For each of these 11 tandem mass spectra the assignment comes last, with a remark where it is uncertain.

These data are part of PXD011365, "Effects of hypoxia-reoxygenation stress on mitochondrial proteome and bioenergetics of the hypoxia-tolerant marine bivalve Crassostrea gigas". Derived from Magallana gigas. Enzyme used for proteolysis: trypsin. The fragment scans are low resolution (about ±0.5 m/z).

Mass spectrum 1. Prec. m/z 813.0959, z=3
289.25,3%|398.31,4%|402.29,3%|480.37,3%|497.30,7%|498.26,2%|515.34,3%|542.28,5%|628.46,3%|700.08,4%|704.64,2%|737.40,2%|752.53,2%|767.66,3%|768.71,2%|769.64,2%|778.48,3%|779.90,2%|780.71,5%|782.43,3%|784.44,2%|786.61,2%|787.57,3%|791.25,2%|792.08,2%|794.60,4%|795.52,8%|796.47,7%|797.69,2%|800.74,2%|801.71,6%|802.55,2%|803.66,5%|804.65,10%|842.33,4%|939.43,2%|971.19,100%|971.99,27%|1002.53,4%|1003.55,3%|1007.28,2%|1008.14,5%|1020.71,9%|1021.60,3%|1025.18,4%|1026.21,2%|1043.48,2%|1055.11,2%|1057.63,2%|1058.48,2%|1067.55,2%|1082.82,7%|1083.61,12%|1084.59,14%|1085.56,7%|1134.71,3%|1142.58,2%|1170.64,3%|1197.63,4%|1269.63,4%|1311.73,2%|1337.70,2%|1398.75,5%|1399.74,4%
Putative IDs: no confident match

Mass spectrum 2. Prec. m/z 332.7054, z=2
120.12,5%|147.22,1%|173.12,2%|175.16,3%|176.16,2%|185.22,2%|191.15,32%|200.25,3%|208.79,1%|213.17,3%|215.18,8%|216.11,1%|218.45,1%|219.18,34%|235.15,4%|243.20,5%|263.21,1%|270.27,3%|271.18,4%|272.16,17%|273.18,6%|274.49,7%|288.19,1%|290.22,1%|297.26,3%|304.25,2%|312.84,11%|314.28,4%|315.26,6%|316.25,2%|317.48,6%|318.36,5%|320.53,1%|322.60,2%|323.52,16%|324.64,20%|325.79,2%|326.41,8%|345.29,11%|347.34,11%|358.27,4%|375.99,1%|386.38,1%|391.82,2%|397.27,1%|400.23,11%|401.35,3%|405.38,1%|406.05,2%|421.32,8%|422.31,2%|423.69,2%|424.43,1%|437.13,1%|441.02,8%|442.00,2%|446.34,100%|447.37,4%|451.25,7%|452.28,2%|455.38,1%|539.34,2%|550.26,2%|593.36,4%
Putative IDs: unidentified

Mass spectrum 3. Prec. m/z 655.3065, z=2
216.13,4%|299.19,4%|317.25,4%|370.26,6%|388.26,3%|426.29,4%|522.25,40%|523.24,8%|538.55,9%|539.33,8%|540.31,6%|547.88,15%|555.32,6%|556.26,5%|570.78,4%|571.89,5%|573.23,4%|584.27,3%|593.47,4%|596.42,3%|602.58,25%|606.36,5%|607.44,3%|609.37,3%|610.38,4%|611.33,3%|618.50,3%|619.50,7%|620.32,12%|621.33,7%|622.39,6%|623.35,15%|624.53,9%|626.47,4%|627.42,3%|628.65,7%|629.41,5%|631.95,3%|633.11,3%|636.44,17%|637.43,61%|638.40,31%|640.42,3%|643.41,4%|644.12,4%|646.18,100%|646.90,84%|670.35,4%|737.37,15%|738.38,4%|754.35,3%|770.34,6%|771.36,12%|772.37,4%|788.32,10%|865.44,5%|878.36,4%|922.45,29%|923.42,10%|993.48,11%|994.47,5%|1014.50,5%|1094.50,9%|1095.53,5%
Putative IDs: no confident match

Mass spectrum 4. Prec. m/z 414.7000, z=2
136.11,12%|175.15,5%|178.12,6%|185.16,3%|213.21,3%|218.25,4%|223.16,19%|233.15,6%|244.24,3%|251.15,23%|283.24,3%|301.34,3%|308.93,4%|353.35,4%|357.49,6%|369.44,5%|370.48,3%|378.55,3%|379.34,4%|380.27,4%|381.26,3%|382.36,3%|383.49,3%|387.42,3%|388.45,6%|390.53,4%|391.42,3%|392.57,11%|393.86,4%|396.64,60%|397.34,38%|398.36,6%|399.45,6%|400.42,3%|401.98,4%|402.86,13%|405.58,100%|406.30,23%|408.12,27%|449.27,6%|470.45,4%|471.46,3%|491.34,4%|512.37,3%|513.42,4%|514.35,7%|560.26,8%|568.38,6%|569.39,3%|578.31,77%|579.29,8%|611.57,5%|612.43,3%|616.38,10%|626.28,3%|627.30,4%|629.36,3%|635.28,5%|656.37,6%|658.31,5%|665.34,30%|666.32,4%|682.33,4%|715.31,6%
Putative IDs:
- YSSC(cam)LAK (prob. 0.75)
Explained peaks:
- y2, 218.25
- a2, 223.16
- b2-18, 233.15
- b2, 251.15
- prec-18^2+, 405.58
- y4, 491.34
- y5-18, 560.26
- y5, 578.31
- y5 isotope, 579.29
- y6, 665.34
- y6 isotope, 666.32
- b6, 682.33

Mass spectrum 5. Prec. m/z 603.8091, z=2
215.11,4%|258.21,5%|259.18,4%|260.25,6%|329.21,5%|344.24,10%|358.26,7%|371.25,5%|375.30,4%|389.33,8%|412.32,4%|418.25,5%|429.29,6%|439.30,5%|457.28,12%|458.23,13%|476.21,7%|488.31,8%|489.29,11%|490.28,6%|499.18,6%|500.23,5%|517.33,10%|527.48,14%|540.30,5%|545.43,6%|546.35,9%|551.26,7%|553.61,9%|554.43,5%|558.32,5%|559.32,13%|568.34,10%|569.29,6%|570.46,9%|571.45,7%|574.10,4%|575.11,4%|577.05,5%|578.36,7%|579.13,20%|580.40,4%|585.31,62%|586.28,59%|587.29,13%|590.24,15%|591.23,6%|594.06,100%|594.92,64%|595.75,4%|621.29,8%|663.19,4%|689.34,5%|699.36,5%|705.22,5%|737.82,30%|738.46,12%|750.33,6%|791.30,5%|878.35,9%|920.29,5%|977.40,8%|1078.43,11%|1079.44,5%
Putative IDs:
- KTVQEYGPER (prob. 0.90)
Explained peaks:
- b3, 329.21
- a4, 429.29
- b4-18, 439.30
- b4, 457.28
- y4, 458.23
- y8^2+, 489.29
- a5, 558.32
- b5-18, 568.34
- y5, 621.29
- y6, 750.33
- y7, 878.35
- y8, 977.40
- y9, 1078.43
- y9 isotope, 1079.44

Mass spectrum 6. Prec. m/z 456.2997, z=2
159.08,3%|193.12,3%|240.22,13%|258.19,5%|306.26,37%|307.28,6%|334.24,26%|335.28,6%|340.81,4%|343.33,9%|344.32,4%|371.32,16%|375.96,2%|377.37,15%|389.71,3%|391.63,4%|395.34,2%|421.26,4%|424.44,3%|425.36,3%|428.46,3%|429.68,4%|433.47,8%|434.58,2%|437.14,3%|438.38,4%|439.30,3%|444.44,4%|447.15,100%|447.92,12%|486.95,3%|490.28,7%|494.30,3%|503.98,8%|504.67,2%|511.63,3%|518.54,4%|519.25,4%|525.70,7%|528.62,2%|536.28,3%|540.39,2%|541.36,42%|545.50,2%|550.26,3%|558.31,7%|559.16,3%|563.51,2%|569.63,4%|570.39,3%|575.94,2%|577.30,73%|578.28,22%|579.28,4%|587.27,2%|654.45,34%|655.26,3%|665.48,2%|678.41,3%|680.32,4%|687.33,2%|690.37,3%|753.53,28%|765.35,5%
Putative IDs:
- GTVLPLAIK (prob. 0.75)
Explained peaks:
- b2, 159.08
- b3-18, 240.22
- b3, 258.19
- a4, 343.33
- b4, 371.32
- y7^2+, 377.37
- prec-18^2+, 447.15
- y5, 541.36
- y6, 654.45
- y6 isotope, 655.26
- y7, 753.53

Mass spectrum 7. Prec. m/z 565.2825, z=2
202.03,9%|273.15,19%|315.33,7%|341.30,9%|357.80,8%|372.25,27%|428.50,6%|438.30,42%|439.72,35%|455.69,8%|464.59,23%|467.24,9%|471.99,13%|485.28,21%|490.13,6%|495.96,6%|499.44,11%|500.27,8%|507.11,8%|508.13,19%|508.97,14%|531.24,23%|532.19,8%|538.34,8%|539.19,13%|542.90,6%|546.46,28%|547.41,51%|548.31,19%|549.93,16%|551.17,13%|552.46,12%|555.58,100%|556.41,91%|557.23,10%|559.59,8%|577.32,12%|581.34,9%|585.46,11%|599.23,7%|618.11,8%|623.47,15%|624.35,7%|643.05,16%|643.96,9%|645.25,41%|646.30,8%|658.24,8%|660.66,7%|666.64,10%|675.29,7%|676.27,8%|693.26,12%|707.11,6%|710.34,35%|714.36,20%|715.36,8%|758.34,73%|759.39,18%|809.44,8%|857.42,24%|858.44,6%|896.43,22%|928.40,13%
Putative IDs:
- NSAVINPGSDR (prob. 0.90)
Explained peaks:
- b2, 202.03
- b3, 273.15
- b4, 372.25
- b5-18, 467.24
- b5, 485.28
- y5, 531.24
- y5 isotope, 532.19
- b6-18, 581.34
- b6, 599.23
- y6, 645.25
- y6 isotope, 646.30
- y7, 758.34
- y7 isotope, 759.39
- y8, 857.42
- y8 isotope, 858.44
- y9, 928.40

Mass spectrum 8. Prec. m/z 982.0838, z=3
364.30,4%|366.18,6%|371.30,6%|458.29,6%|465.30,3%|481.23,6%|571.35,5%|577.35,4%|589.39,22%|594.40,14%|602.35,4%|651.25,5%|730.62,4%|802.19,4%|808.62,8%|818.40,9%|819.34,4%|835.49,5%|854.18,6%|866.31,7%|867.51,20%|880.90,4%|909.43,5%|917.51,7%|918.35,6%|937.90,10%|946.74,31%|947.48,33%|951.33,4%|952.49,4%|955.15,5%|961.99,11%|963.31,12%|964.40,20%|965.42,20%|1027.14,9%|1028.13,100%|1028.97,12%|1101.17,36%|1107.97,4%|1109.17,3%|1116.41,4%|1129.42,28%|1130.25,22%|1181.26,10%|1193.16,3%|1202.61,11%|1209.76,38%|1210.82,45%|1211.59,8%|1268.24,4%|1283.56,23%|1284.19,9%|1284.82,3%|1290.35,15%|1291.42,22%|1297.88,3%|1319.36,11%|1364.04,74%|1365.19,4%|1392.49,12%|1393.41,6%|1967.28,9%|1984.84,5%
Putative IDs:
- TPVDAEDSFSESSTESEEEEEAVERR (prob. 0.60)
Explained peaks:
- b16^2+, 835.49
- b18^2+, 964.40
- y9-17, 1129.42
- y9-17 isotope, 1130.25

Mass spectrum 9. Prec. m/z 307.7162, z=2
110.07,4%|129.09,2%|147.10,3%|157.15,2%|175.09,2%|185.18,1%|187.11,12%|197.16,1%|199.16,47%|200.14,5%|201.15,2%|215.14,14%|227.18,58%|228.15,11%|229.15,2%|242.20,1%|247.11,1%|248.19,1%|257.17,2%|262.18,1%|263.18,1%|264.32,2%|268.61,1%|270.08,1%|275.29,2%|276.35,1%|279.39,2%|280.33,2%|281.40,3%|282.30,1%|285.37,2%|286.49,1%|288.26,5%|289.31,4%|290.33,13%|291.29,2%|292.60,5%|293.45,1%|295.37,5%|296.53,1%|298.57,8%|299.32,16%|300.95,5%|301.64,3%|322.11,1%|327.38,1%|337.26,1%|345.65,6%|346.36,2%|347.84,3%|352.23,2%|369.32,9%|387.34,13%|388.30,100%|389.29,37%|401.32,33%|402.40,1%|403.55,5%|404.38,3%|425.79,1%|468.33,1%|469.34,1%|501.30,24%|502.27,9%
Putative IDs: no reliable match

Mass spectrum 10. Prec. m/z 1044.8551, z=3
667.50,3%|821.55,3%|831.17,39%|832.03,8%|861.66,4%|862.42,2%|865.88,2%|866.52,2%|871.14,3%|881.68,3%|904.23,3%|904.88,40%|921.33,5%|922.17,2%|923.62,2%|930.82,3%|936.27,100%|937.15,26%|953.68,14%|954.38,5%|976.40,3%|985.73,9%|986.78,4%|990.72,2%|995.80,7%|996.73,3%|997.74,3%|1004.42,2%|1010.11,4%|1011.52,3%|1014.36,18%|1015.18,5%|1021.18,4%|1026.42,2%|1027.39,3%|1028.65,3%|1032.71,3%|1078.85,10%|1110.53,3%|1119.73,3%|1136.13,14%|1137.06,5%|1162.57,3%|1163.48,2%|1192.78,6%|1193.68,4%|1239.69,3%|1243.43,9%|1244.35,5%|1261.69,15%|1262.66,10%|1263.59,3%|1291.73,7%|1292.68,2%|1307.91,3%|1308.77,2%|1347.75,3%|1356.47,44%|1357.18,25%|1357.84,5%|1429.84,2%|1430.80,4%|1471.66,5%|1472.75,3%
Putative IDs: none found

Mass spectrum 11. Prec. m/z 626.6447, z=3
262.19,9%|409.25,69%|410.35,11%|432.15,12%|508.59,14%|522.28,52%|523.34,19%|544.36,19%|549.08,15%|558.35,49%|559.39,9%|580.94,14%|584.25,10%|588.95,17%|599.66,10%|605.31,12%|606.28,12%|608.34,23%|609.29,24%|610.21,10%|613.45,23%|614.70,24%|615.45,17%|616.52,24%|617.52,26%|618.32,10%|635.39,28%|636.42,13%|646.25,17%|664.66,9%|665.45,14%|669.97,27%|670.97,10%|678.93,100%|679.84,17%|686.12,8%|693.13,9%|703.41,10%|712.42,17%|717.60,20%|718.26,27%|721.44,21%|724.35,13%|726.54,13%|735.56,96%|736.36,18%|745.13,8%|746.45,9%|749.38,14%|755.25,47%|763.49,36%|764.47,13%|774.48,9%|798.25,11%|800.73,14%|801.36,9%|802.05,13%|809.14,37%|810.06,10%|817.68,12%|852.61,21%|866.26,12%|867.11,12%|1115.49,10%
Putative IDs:
- SAEHTLMDMVQLLFSR (prob. 0.90)
Explained peaks:
- y2, 262.19
- y3, 409.25
- y3 isotope, 410.35
- y4, 522.28
- y4 isotope, 523.34
- b10^2+, 558.35
- b11-18^2+, 613.45
- y5, 635.39
- y5 isotope, 636.42
- b12^2+, 678.93
- b13-18^2+, 726.54
- b13^2+, 735.56
- y6-17, 746.45
- y6, 763.49
- y6 isotope, 764.47
- b14^2+, 809.14
- b15^2+, 852.61
- b10, 1115.49